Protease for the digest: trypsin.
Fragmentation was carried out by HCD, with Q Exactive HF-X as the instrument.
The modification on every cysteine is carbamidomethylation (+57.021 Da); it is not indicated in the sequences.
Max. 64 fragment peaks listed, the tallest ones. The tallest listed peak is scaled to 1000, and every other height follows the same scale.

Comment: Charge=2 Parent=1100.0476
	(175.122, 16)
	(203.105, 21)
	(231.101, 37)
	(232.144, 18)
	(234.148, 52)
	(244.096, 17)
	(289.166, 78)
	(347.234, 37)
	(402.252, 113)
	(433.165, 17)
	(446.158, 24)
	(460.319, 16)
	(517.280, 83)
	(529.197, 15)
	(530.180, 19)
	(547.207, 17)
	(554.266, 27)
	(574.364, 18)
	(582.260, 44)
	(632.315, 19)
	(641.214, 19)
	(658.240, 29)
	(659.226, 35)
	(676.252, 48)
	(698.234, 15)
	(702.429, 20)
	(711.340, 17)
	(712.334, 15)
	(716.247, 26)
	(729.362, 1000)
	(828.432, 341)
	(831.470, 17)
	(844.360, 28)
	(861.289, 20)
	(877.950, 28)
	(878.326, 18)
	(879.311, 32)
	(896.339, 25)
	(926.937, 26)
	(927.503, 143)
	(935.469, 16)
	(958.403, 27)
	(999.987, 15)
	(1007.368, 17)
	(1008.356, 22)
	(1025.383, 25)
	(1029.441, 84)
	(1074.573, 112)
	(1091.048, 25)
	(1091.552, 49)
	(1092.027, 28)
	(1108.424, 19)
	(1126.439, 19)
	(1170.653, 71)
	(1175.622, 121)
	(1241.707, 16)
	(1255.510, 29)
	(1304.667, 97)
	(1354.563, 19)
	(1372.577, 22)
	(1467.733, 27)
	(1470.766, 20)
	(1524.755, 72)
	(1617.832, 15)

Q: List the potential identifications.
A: SIEDHFDNAPELEQNLLSK (prob. 99%)

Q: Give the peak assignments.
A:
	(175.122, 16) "none"
	(203.105, 21) "none"
	(231.101, 37) "none"
	(232.144, 18) "none"
	(234.148, 52) "y2"
	(244.096, 17) "none"
	(289.166, 78) "none"
	(347.234, 37) "y3"
	(402.252, 113) "none"
	(433.165, 17) "none"
	(446.158, 24) "none"
	(460.319, 16) "y4"
	(517.280, 83) "none"
	(529.197, 15) "none"
	(530.180, 19) "none"
	(547.207, 17) "none"
	(554.266, 27) "a5"
	(574.364, 18) "y5"
	(582.260, 44) "b5"
	(632.315, 19) "none"
	(641.214, 19) "none"
	(658.240, 29) "none"
	(659.226, 35) "none"
	(676.252, 48) "none"
	(698.234, 15) "none"
	(702.429, 20) "y6"
	(711.340, 17) "none"
	(712.334, 15) "none"
	(716.247, 26) "none"
	(729.362, 1000) "none"
	(828.432, 341) "none"
	(831.470, 17) "y7"
	(844.360, 28) "b7"
	(861.289, 20) "none"
	(877.950, 28) "y15++"
	(878.326, 18) "none"
	(879.311, 32) "none"
	(896.339, 25) "none"
	(926.937, 26) "b16++"
	(927.503, 143) "none"
	(935.469, 16) "y16++"
	(958.403, 27) "b8"
	(999.987, 15) "y17++"
	(1007.368, 17) "none"
	(1008.356, 22) "none"
	(1025.383, 25) "none"
	(1029.441, 84) "b9"
	(1074.573, 112) "none"
	(1091.048, 25) "p-H2O++"
	(1091.552, 49) "p-H2O++ 13C"
	(1092.027, 28) "none"
	(1108.424, 19) "none"
	(1126.439, 19) "none"
	(1170.653, 71) "y10"
	(1175.622, 121) "none"
	(1241.707, 16) "none"
	(1255.510, 29) "none"
	(1304.667, 97) "none"
	(1354.563, 19) "none"
	(1372.577, 22) "none"
	(1467.733, 27) "none"
	(1470.766, 20) "y13"
	(1524.755, 72) "none"
	(1617.832, 15) "y14"